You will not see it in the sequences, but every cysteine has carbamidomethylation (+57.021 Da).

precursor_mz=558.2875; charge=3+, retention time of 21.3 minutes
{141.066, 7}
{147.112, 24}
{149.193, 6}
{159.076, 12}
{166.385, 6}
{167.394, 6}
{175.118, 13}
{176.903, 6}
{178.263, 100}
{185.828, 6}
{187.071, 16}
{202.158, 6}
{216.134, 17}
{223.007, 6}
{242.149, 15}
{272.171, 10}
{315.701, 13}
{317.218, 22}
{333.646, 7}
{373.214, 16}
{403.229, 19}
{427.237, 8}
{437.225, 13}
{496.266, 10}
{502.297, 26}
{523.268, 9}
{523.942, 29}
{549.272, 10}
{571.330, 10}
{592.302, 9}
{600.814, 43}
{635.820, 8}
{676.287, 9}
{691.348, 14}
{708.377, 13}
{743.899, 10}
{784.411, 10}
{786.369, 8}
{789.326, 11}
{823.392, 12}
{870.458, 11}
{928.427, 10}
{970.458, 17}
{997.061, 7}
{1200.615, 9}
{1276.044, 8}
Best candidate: GEASKPTAADN[Deamidated]KVIDR
Match confidence: very high, 99%
Modified residues: deamidation on N11
Chemical formula: C69H117N21O27
Theoretical neutral mass: 1671.8428 Da
Precursor mass error: -1.3 ppm
Intensity explained: 34%
Bonds covered: 8 of 15
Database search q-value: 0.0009
Protein: Microtubule associated protein 6 (MAP6, A0A8I5NZJ8)
Location: 343-358
Order not shown by the fragments: G1-E2, S4-K5, P6-D10, I14-D15
Peak annotations: 175.118: y1, 403.229: y3, 502.297: y4, 315.701: y5^2+, 373.214: y6^2+, 1200.615: y11, 600.814: y11^2+, 708.377: y13^2+, 743.899: y14^2+, 496.266: y14^3+, 187.071: b2, 928.427: b10, 635.820: b13^2+, 592.302: y11-NH3^2+, 159.076: a2

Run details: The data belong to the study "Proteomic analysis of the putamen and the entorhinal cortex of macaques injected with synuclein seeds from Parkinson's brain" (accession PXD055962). Baboons were injected in the striatum with small or large alpha-synuclein proteopathic seeds purified from Parkinson's disease brains to study prion-like spreading in primates. Proteomics of the putamen (local) and entorhinal cortex (distant) was performed to assess temporal and spatial responses to seed injection. Conditions of this sample: organism: Papio (baboon). Protease used: trypsin. Note that the data were acquired on Orbitrap Fusion Lumos with HCD fragmentation.